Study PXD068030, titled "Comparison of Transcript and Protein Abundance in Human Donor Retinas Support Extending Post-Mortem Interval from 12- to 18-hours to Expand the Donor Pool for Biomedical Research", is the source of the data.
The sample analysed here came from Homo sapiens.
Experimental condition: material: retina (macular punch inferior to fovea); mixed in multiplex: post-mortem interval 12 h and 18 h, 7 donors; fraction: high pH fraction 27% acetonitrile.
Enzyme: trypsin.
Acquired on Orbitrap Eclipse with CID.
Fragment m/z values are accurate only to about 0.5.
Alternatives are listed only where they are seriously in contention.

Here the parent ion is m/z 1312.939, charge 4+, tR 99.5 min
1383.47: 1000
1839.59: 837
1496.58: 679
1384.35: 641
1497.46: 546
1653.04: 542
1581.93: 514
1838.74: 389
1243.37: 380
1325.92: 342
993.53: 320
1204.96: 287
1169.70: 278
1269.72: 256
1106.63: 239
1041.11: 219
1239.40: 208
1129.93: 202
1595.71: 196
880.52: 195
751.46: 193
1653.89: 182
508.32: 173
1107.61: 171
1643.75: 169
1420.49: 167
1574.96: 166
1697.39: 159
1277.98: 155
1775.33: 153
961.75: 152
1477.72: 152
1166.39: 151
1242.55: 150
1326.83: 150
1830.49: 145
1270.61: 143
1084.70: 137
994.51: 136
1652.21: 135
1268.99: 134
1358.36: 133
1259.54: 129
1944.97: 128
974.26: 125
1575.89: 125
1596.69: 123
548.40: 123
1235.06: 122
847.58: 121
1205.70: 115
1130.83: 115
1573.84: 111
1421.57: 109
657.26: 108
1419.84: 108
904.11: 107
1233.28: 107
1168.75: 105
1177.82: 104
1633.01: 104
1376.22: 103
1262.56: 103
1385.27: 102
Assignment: (tmtpro)-K(tmtpro)QNEQEQAELDGTSGLAELDPEPTNPFQPIASVIIENEGK(tmtpro) 90%
Modifications: a TMTpro tag on the N-terminus, a TMTpro tag on K1 and a TMTpro tag on K40
Theoretical neutral mass: 5247.7245 Da
From protein: ADP-ribosylation factor-like protein 13B (ARL13B, Q3SXY8)
Protein's organism: Homo sapiens
Ion assignments: y2 = 508.32, y4 = 751.46, b2-H2O or b9++ = 847.58, y5 = 880.52, b10++ = 904.11, y6 = 993.53, y6 isotope = 994.51, y7 = 1106.63, y7 isotope = 1107.61, b17++ = 1204.96, y8 = 1205.70, y20++ = 1242.55, b19++ = 1325.92, b20++ = 1383.47, b22++ = 1496.58, y12 = 1573.84, b24++ = 1595.71, b25++ = 1652.21, b28++ = 1838.74